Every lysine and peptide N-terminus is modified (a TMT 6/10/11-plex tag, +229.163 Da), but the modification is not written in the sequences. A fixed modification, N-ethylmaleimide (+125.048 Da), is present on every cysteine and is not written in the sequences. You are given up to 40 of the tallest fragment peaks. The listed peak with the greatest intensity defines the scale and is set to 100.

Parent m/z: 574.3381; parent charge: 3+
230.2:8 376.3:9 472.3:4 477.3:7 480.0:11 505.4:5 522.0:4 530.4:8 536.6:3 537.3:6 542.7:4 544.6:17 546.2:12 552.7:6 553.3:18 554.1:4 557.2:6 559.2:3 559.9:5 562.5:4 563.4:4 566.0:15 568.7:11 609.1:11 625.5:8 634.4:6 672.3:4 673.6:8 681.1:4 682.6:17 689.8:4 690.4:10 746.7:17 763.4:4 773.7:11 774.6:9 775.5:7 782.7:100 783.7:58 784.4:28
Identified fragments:
376.3 y1
505.4 y2
634.4 y3
763.4 y4
625.5 y6 2+
690.4 y7 2+
472.3 b2
480.0 b4 2+
544.6 b5 2+
609.1 b6 2+
673.6 b7 2+
568.7 precursor-H2O 3+
Suggested sequence: IEKEEEEK (almost certain)
Modifications: only the fixed ones | Precursor mass error: +3.6 ppm | Bond coverage: 6 of 7 | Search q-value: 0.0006 | Protein: Golgi resident protein GCP60 (Acbd3, Q8BMP6) | Protein positions: 178-185 | Protein's organism: Mus musculus | Neutral mass: 1719.992 Da | Stretches of unproven order: K3-E4

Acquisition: Derived from Mus musculus. Protease: trypsin. Instrument: LTQ Orbitrap Velos, CID. MS2 resolution: low (0.5 m/z tolerance).